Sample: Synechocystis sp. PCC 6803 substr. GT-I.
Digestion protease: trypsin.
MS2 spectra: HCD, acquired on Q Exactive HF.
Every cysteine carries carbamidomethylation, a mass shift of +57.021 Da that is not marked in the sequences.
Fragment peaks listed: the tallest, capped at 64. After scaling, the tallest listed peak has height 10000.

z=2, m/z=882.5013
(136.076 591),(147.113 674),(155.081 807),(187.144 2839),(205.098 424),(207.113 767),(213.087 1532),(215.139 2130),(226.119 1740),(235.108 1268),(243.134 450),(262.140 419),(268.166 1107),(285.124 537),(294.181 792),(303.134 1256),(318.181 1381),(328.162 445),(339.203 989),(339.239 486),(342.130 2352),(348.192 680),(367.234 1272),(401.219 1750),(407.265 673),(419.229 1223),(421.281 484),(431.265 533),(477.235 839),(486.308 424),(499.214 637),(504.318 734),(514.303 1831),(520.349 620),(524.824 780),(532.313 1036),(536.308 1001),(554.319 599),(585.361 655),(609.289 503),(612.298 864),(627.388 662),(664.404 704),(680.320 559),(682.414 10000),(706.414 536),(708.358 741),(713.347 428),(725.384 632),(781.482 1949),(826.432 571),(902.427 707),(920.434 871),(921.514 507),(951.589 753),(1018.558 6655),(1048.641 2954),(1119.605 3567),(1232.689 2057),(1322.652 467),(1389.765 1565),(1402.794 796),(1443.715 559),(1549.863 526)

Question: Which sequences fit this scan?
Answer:
1. TIFGLLTPSQGEIIFK: 99%

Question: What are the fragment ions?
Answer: 147.113: y1+ | 294.181: y2+ | 407.265: y3+ | 520.349: y4+ | 706.414: y6+ | 1018.558: y9+ | 1119.605: y10+ | 1232.689: y11+ | 1402.794: y13+ | 1549.863: y14+ | 215.139: b2+ | 419.229: b4+ | 532.313: b5+ | 401.219: b4-H2O+ | 514.303: b5-H2O+ | 627.388: b6-H2O+ | 187.144: a2+ | 504.318: a5+ | 318.181: int IFG | 431.265: int IFGL | 499.214: int PSQGE | 612.298: int PSQGEI

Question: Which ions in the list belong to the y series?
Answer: y1, y2, y3, y4, y6, y9, y10, y11, y13 and y14.

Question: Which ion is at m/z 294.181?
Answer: The peak at m/z 294.181 belongs to y2+, i.e. the last 2 residues (FK), charge 1+.

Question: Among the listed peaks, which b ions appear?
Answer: b2, b4 and b5.